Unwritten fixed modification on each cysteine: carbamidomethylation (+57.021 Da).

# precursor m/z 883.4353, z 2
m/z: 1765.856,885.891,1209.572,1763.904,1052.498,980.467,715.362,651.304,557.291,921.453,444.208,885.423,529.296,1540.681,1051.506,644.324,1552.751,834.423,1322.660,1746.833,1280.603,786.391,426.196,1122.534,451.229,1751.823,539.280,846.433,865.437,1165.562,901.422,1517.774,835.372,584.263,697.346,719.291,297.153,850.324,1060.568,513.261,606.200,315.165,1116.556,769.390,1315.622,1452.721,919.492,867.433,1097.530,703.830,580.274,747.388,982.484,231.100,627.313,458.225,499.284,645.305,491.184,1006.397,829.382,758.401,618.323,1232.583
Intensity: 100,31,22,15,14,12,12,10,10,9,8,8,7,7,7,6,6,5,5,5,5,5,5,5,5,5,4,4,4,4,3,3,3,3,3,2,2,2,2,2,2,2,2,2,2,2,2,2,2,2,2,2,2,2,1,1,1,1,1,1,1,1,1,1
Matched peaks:
- 297.153: b4-H2O
- 315.165: b4
- 426.196: b5-H2O
- 444.208: b5
- 451.229: y3
- 529.296: a6
- 539.280: b6-H2O
- 557.291: b6
- 580.274: y4
- 644.324: b7
- 651.304: y5
- 697.346: b8-H2O
- 715.362: b8
- 758.401: a9
- 786.391: b9
- 865.437: y6
- 901.422: b10
- 980.467: y7
- 1051.506: y8
- 1097.530: b11-H2O
- 1122.534: y9
- 1209.572: y10
- 1315.622: b13
- 1322.660: y11
- 1552.751: y13
- 1765.856: p
Possible sequences:
#1 GGVTEISAADK[hydroxyisobutyryl]AEEFR 90%
Molecular formula: C75H120N20O29; Calculated mass: 1764.8530 Da; Matched intensity: 61%; Cleavages seen: 11 of 15; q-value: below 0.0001; Protein: Xaa-Pro aminopeptidase 1 (Xpnpep1, Q6P1B1); Species: Mus musculus; Observed mass: 1764.856 Da; Order not shown by the fragments: G1-V3, E14-R16

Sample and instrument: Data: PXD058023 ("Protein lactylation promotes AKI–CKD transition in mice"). Sample origin: Mus musculus. Digest: trypsin. Acquisition instrument: timsTOF Pro. Fragment peaks have been charge-reduced to 1+ wherever their charge could be determined.